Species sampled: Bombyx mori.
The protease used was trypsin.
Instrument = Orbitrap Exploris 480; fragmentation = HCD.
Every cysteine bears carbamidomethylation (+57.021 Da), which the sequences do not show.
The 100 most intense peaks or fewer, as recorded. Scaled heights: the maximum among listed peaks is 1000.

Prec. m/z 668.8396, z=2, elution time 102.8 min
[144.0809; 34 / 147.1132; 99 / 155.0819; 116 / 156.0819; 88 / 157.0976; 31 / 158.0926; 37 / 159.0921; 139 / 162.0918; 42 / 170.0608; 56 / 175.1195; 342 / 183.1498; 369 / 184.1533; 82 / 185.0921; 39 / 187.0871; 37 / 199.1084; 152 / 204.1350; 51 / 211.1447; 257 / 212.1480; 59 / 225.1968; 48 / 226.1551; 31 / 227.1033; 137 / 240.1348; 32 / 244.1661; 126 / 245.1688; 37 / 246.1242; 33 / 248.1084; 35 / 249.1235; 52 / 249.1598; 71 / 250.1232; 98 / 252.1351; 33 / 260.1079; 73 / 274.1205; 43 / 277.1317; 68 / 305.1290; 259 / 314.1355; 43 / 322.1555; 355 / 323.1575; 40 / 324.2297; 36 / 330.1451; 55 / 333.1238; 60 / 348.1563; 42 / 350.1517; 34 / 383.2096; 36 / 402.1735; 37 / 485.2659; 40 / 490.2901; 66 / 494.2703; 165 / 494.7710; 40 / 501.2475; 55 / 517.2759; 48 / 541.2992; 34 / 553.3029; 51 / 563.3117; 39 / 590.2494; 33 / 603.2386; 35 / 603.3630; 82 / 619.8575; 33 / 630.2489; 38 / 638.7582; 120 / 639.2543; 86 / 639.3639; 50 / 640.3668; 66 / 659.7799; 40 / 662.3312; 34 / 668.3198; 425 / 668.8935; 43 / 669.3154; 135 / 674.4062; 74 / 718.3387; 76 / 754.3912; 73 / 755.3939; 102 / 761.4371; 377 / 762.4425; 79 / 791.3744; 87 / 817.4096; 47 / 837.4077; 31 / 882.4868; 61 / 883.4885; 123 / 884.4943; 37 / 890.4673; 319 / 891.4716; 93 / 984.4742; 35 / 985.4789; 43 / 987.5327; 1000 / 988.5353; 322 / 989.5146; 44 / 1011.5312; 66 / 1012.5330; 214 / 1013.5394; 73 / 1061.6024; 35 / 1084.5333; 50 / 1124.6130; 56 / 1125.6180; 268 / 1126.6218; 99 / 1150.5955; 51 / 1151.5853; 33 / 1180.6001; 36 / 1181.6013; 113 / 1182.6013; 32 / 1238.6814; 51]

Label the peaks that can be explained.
[(158.0926, "y1-NH3"), (159.0921, "immonium W"), (175.1195, "y1"), (314.1355, "int. PES"), (322.1555, "a2"), (323.1575, "a2 13C"), (350.1517, "b2"), (485.2659, "y9-H2O(2+)"), (494.2703, "y9(2+)"), (494.7710, "y9(2+) 13C"), (603.3630, "y5"), (674.4062, "y6"), (761.4371, "y7"), (762.4425, "y7 13C"), (987.5327, "y9"), (988.5353, "y9 13C"), (1150.5955, "y10")]

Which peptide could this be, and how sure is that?
WYPESALALMR - 99%

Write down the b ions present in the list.
b2.

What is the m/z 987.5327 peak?
That's y9 at m/z 987.5327, in other words the last 9 residues (PESALALMR), charge 1+.

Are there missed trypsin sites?
No, none.

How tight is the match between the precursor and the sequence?
Referenced to the computed m/z of 668.8395, the error is +0.1 ppm.